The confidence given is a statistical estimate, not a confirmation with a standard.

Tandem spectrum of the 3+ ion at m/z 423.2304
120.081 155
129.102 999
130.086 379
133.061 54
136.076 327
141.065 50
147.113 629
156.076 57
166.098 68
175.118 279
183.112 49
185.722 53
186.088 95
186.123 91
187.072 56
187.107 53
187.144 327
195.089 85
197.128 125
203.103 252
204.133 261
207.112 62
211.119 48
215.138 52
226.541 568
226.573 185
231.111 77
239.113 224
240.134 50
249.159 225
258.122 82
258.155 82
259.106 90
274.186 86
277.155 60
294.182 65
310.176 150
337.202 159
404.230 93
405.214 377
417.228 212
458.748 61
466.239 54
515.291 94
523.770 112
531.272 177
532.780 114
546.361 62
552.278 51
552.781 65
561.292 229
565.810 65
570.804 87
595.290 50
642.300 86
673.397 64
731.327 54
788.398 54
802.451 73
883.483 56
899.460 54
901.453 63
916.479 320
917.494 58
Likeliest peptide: HTINELRAEGK
Assignment confidence: 0.99
Competing matches: none in contention
Mods: none
Molecular formula: C53H90N18O18
Calculated monoisotopic mass: 1266.6680 Da
Bond coverage: 7 of 10
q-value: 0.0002
Organism: Fervidobacterium changbaicum
Measured neutral mass: 1266.669 Da
Identified fragments: 147.113 (y1) | 204.133 (y2) | 673.397 (y6) | 337.202 (y6 2+) | 802.451 (y7) | 916.479 (y8) | 458.748 (y8 2+) | 515.291 (y9 2+) | 565.810 (y10 2+) | 239.113 (b2) | 466.239 (b4) | 595.290 (b5) | 532.780 (b9 2+) | 561.292 (b10 2+) | 129.102 (y1-H2O) | 130.086 (y1-NH3) | 186.123 (y2-H2O) | 187.107 (y2-NH3) | 899.460 (y8-NH3) | 917.494 (b8-H2O) | 523.770 (b9-H2O 2+) | 552.278 (b10-H2O 2+) | 552.781 (b10-NH3 2+) | 211.119 (a2) | 417.228 (precursor-H2O 3+)

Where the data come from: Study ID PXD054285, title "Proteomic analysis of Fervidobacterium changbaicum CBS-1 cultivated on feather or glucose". Taxonomy: Fervidobacterium changbaicum. Experimental condition: strain: CBS-1; genome: CP026721. The proteins had been digested by trypsin. Data acquired on Orbitrap Exploris 480.